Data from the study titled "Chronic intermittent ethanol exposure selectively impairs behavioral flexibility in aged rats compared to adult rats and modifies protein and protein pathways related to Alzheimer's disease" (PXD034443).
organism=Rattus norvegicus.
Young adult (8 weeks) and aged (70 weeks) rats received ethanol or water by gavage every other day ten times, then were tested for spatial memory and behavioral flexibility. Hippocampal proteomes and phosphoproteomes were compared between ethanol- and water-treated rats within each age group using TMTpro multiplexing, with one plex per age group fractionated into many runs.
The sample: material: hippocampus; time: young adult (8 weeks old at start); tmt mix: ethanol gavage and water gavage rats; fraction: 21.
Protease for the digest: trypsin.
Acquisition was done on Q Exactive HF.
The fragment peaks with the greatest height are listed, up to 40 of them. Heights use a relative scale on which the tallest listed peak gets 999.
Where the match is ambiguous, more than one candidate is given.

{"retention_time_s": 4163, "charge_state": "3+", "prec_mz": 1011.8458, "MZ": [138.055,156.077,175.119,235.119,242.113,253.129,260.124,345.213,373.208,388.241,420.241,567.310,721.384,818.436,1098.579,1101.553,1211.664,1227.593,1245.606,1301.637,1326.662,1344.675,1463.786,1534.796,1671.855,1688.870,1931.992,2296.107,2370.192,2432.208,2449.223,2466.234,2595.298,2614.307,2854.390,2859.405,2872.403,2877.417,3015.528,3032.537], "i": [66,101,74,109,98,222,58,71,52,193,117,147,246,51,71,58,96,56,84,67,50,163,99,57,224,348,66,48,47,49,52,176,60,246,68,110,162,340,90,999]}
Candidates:
1) [TMTpro]-DFPGPPGEGSVPGPGVVSYTTVQDGRR as its M+1 isotope | 0.85
2) [TMTpro]-DFPGPPGEGSVPGPGVVSYTTVQ[Deamidated]DGRR | 0.05
Modified residues: a TMTpro tag on the N-terminus
Calculated monoisotopic mass: 3031.5324 Da
Species: Rattus norvegicus
Neutral mass: 3032.516 Da (M+1 peak)
Stretches of unproven order: P3-G4, P6-E8, G9-S10, P12-G13, P14-D24, G25-R26
Interpreted peaks for the leading candidate: y1 (175.12), y3 (388.24), b1 (420.24), b2 (567.31), b4 (721.38), b5 (818.44), b8 (1101.55), b10-H2O (1227.59), b10 (1245.61), b11-H2O (1326.66), b11 (1344.68), y14 (1534.80), y16-NH3 (1671.86), y16 (1688.87), y19 (1931.99), y25-NH3 (2449.22), y25 (2466.23), y26-H2O (2595.30), prec (3032.54)